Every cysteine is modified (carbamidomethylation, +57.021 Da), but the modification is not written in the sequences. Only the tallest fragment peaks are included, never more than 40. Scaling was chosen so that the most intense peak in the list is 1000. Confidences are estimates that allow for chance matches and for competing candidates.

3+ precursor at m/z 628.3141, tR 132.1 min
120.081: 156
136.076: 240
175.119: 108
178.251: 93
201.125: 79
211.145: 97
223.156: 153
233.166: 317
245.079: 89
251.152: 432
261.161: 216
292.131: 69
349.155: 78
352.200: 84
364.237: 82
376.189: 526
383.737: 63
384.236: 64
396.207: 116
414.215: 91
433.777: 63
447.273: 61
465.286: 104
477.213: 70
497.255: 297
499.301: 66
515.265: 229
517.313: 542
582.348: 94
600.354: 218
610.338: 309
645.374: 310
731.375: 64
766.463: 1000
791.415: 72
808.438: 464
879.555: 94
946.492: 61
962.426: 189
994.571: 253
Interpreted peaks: 136.076 = immonium Y, 175.119 = y1, 349.155 = b3, 396.207 = y7-NH3 2+, 477.213 = b4, 499.301 = y5-H2O, 517.313 = y5, 645.374 = y6, 791.415 = y7-NH3, 808.438 = y7, 962.426 = b8
ID: QGYQQLDEIYQGLTAR, high
PTMs: none
Chemical formula: C82H127N23O28
Intensity explained: 29%
Protein match: LYSozyme (lys-8, Q09975)
Position in protein: 125-140
Stretches of unproven order: Q1-Y3, Q5-E8, G12-A15

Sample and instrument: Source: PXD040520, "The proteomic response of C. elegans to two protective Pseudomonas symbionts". Sample species: Caenorhabditis elegans. Recorded for this sample: material: whole body; genotype: wild type; treatment: Pseudomonas lurida MYb11; time: 12 h post L4 (young adult); medium: peptone-free medium plates. The proteins had been digested by trypsin. Instrument: Orbitrap Fusion Lumos, HCD.